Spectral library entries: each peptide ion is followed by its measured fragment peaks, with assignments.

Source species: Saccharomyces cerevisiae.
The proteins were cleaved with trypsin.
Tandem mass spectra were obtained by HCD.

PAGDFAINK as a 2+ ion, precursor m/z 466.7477
102.055  0.05
120.081  0.45 "F immonium"
129.103  0.79 "y1-H2O+"
130.087  0.24 "y1-NH3+"
136.076  0.08
141.103  1.00 "a2+"
147.113  0.35 "y1+"
169.098  0.43 "b2+"
175.119  0.03
186.088  0.03
187.145  0.03
191.119  0.07 "internal FA-CO"
209.094  0.11
219.113  0.12 "internal FA"
226.120  0.46 "b3+"
228.134  0.05 "internal IN"
230.153  0.04
233.166  0.11
243.147  0.07 "y2-H2O+"
244.095  0.07 "internal AGD"
244.131  0.23 "y2-NH3+"
248.162  0.11
261.157  0.77 "y2+"
295.141  0.05
310.177  0.06
319.202  0.04
320.125  0.19 "internal GDF"
323.138  0.04 "b4-H2O+"
334.140  0.07 "internal DFA"
341.147  0.46 "b4+"
345.018  0.04
346.142  0.03
363.029  0.04
363.171  0.11
374.242  0.26 "y3+"
391.162  0.39 "internal AGDF"
394.174  0.06
412.183  0.04
417.177  0.06
433.090  0.03
434.206  0.05
444.190  0.04
445.276  0.12 "y4+"
446.286  0.03
460.220  0.09 "a5+"
462.201  0.34
470.211  0.05
476.250  0.04
488.217  0.14 "b5+"
504.244  0.08
531.259  0.17 "a6+"
541.241  0.04 "b6-H2O+"
547.285  0.05
559.254  0.41 "b6+"
560.367  0.04
575.285  0.08
592.346  0.15 "y5+"
644.343  0.06 "a7+"
672.333  0.07 "b7+"
673.465  0.09
707.374  0.06 "y6+"
764.395  0.45 "y7+"
818.416  0.06
835.433  0.66 "y8+"
Confidence: 0.99

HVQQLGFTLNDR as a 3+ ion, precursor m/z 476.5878
101.072  0.13 "Q immonium"
102.056  0.09
110.072  0.36 "H immonium"
120.081  1.00 "F immonium"
120.092  0.07
129.067  0.07
129.103  0.46
130.087  0.10
136.077  0.18
147.102  0.07
147.114  0.28
149.046  0.11
173.129  0.09
175.120  0.33 "y1+"
185.165  0.06
187.143  0.08 "internal TL-CO"
195.186  0.05
197.130  0.08 "internal TL-H2O"
201.125  0.19
209.142  0.06 "a2+"
215.140  0.07 "internal TL"
221.085  0.21
221.131  0.07
225.045  0.09
226.120  0.07
229.121  0.07
233.166  0.08
235.076  0.14
237.135  0.15 "b2+"
239.097  0.10
244.132  0.06
245.130  0.05
258.147  0.12
261.158  0.12
276.156  0.11
281.053  0.08
290.149  0.06 "y2+"
295.105  0.15
299.063  0.05
330.165  0.05
347.186  0.12 "b3-H2O+"
348.161  0.05
369.122  0.11
370.131  0.06
382.223  0.17
402.968  0.13
404.192  0.15 "y3+"
413.665  0.07
414.172  0.08
414.248  0.09
457.821  0.06
462.284  0.05
493.255  0.32 "b4+"
517.276  0.16 "y4+"
547.284  0.07
548.286  0.07
575.374  0.05
618.325  0.29 "y5+"
663.365  0.15 "b6+"
667.294  0.05
690.398  0.20
765.397  0.14 "y6+"
804.418  0.09 "y7-H2O+"
822.411  0.22 "y7+"
Confidence: 0.99

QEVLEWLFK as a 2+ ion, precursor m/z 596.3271
101.072  0.17 "a1+"
112.113  0.14
120.082  0.38 "F immonium"
129.103  0.31 "y1-H2O+"
130.087  0.18 "y1-NH3+"
130.826  0.11
136.077  0.18
147.114  0.46 "y1+"
149.046  0.23
159.093  0.17 "W immonium"
162.744  0.11
185.165  1.00
212.104  0.15
213.162  0.51
221.088  0.23
223.087  0.13
230.116  0.17 "a2+"
240.099  0.13 "b2-H2O+"
258.112  0.15 "b2+"
287.009  0.17
288.009  0.12
294.184  0.37 "y2+"
355.072  0.20
356.075  0.46
357.068  0.61
407.266  0.25 "y3+"
418.106  0.12
427.412  0.13
581.299  0.15 "b5-H2O+"
593.346  0.24 "y4+"
722.390  0.32 "y5+"
816.040  0.11
835.472  0.15 "y6+"
836.475  0.40
907.495  0.20
978.534  0.51
Confidence: 0.99

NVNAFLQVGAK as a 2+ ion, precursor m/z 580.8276
101.071  0.08 "Q immonium"
110.072  0.08
113.060  0.37
117.092  0.09
120.082  0.25 "F immonium"
127.088  0.09
129.103  0.30 "y1-H2O+"
130.087  0.16 "y1-NH3+"
131.071  0.26
131.119  0.12
133.086  0.48
136.076  0.18
141.103  0.16
147.113  0.24 "y1+"
156.103  0.10
157.087  0.10
169.098  0.11
169.135  0.12
175.098  0.08
177.113  0.15
183.151  0.12
185.166  0.07
186.125  0.66 "a2+"
201.125  1.00 "y2-NH3+"
214.120  0.18 "b2+"
242.150  0.17
244.168  0.13
262.142  0.07
275.171  0.07 "y3+"
313.191  0.10
333.157  0.08 "internal NAF"
339.204  0.11
374.242  0.10 "y4+"
502.305  0.07 "y5+"
504.262  0.17
504.596  0.10
546.295  0.08
546.804  0.14
549.786  0.14
559.287  0.07
615.389  0.10 "y6+"
624.822  0.17
633.331  0.08
633.826  0.13
634.324  0.20
648.824  0.08
657.831  0.11
661.362  0.07
682.337  0.28
682.836  0.37
691.344  0.11
691.840  0.19
698.358  0.09
706.866  0.09
707.361  0.12
737.389  0.09
746.392  0.10
747.393  0.11
755.388  0.15
755.891  0.28
762.456  0.12 "y7+"
833.490  0.07 "y8+"
921.511  0.21
947.530  0.25 "y9+"
Confidence: 0.99